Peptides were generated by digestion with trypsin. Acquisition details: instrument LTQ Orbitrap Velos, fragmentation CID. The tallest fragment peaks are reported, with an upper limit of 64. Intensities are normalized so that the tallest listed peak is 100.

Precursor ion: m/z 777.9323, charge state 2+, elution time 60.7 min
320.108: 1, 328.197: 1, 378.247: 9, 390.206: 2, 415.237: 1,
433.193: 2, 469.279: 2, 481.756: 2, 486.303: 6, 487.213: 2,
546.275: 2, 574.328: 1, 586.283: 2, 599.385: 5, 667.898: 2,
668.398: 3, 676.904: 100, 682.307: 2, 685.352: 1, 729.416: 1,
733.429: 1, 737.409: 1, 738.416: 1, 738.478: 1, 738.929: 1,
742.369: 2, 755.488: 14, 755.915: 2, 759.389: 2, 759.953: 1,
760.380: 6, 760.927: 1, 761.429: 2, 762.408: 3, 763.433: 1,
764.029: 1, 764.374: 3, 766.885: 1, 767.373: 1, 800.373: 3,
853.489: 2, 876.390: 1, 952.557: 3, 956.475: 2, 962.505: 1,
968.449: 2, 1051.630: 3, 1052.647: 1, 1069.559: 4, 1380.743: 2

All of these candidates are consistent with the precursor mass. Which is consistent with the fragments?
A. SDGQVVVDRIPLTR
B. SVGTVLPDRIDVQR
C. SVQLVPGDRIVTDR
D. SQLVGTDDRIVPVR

Choose A, SDGQVVVDRIPLTR.

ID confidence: 99%
Labelled peaks: 676.904 [y12^2] | 755.488 [y6] | 486.303 [y4] | 599.385 [y5] | 1069.559 [b10] | 800.373 [b8] | 1051.630 [y9-NH3] | 668.398 [y12-NH3^2] | 952.557 [y8-NH3] | 667.898 [y12-H2O^2] | 853.489 [y7-NH3] | 956.475 [b9] | 1380.743 [b13] | 586.283 [b6] | 487.213 [b5] | 469.279 [y4-NH3] | 685.352 [b7]